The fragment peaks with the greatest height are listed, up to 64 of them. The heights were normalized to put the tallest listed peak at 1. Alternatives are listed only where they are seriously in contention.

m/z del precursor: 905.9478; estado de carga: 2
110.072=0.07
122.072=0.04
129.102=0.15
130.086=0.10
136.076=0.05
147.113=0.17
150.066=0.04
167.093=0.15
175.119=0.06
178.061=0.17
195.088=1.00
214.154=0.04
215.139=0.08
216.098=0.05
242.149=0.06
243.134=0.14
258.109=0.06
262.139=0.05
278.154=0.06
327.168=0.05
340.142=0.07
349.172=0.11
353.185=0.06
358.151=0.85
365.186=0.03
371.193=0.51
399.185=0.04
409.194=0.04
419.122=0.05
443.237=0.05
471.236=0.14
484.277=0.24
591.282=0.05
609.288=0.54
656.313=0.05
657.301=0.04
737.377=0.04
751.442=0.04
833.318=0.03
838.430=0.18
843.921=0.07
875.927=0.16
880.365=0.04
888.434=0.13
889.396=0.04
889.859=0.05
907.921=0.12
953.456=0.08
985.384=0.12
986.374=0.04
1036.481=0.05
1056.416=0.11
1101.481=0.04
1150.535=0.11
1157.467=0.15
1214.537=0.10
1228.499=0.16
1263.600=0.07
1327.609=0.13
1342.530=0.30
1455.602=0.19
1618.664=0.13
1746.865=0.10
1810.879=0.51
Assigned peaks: 147.113 y1 +K, 262.139 y2 +D, 349.172 y3 +S, 609.288 y5 +PY, 737.377 y6 +K, 838.430 y7 +T, 953.456 y8 +D, 1214.537 y10 +NM(+15.99), 1327.609 y11 +L, 243.134 b2 +LE, 371.193 b3 +Q, 484.277 b4 +L, 129.102 y1-H2O, 130.086 y1-NH3, 591.282 y5-H2O, 1150.535 y10-CH4SO, 353.185 b3-H2O, 215.139 a2, 1810.879 p, 136.076 Y immonium
Ranked matches:
1. LEQLLNM(+15.99)DTKPYSDK [99%]
PTMs: oxidation on M7 | Elemental formula: C78H127N19O28S | Calculated monoisotopic mass: 1809.8819 Da | Precursor error: -0.5 ppm | Explained intensity: 39% | Protein match: Glutamine synthetase (LOC100842712, I1J2T4) | Protein positions: 62-76 | Precursor neutral mass: 1809.881 Da | Residues the ladder does not order: L1-E2, N6-M7, P11-Y12

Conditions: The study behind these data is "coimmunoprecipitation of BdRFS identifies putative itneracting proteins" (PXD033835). Sample species: Brachypodium distachyon. Experimental condition: material: leaf; health: healthy; extract: co-immunoprecipitation eluate, in-gel trypsin digest. Cleavage enzyme: trypsin. MS used: Q Exactive HF. Processing: isotope clusters collapsed and converted to charge 1; other peaks left as measured.